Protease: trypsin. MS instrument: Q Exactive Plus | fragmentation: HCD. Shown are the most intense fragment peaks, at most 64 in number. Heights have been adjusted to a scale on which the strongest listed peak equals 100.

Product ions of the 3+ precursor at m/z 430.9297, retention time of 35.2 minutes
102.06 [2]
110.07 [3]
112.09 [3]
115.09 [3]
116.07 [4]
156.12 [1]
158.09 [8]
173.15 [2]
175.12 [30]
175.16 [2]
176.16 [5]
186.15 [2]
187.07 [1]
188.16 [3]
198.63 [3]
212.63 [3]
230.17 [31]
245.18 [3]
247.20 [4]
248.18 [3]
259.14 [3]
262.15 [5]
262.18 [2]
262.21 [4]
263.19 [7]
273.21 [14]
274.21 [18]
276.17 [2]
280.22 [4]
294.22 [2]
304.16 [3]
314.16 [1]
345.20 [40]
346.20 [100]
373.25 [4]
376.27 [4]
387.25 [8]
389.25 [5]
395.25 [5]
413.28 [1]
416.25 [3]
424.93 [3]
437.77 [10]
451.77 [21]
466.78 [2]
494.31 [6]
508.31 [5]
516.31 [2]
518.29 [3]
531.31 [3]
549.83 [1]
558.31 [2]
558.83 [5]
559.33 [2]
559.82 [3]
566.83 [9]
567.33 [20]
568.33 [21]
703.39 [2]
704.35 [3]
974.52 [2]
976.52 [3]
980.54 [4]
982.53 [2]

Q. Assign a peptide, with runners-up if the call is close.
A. (tmt)-K(tmt)GEEITR (almost certain)

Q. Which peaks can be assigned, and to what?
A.
  230.17 tag ion
  175.12 y1
  451.77 b4^2
  387.25 b3^2
  158.09 y1-17
  508.31 b5^2
  558.83 b6^2
  389.25 y3
  112.09 imm(R-17)
  259.14 y2-17
  518.29 y4
  424.93 prec-18^3
  102.06 imm(E)
  294.22 b1^2
  276.17 y2
  549.83 b6-18^2